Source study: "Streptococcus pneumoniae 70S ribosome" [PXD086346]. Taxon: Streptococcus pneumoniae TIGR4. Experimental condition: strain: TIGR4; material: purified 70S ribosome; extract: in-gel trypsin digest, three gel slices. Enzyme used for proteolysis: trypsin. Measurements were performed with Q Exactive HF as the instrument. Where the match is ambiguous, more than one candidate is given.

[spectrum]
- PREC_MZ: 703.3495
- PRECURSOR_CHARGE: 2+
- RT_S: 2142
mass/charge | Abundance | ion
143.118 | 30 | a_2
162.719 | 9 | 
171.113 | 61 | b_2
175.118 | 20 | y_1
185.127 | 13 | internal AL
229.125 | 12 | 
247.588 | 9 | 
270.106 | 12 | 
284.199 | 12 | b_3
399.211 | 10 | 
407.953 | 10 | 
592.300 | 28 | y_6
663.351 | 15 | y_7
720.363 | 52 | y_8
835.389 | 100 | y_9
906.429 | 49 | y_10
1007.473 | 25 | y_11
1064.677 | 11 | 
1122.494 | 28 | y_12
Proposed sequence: VALDTAN[+0.9840]GAASTSAR
How sure: high
Modifications: deamidation on N7
Molecular formula: C56H96N18O24
Calculated monoisotopic mass: 1404.6845 Da
Precursor error: -0.0 ppm
Cleavages seen: 9 of 14
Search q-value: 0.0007
Measured neutral mass: 1404.684 Da
Order taken from the database: V1-A2, A10-A14